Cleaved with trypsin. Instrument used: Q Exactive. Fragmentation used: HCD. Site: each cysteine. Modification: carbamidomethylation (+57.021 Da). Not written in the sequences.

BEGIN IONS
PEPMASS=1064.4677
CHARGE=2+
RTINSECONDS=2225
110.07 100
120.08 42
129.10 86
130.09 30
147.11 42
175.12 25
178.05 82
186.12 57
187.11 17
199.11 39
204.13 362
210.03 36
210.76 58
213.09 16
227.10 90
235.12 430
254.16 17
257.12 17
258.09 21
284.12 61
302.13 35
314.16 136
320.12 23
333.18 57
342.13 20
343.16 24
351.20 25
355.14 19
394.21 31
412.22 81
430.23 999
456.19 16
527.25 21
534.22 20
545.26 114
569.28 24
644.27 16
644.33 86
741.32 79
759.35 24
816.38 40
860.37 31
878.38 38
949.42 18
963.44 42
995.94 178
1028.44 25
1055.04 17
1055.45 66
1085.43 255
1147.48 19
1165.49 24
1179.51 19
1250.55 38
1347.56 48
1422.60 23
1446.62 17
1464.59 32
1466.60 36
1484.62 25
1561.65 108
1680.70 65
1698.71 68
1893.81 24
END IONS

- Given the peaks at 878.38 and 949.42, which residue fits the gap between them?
  Gap of 71.04 observed, consistent with residue mass 71.04 for alanine (A).

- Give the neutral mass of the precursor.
  Applying (m/z − 1.00728) × 2 yields 2126.921 Da.

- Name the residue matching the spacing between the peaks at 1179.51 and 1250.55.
  A gap of 71.04 fits alanine (A), residue mass 71.04.

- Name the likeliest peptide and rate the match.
  HPPCTLGDASEFGDVDPEGK [0.99]

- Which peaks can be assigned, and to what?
  110.07 (immonium H), 120.08 (immonium F), 129.10 (y1-H2O), 130.09 (y1-NH3), 147.11 (y1), 186.12 (y2-H2O), 187.11 (y2-NH3), 199.11 (int. PE-CO), 204.13 (y2), 213.09 (int. DP), 227.10 (int. PE), 235.12 (b2), 258.09 (int. PC), 284.12 (int. PEG), 314.16 (b3-H2O), 320.12 (int. FGD), 333.18 (y3), 342.13 (int. DPE), 355.14 (int. PPC), 412.22 (y4-H2O), 430.23 (y4), 456.19 (int. PPCT), 527.25 (y5-H2O), 545.26 (y5), 569.28 (int. PPCTL), 644.27 (int. PCTLGD), 644.33 (y6), 759.35 (y7), 816.38 (y8), 860.37 (b8-H2O), 878.38 (b8), 949.42 (b9), 963.44 (y9), 995.94 (y19++), 1147.48 (b11-H2O), 1165.49 (b11), 1179.51 (y11), 1250.55 (y12), 1422.60 (y14), 1466.60 (b14-H2O), 1484.62 (b14), 1680.70 (b16-H2O), 1698.71 (b16), 1893.81 (y18)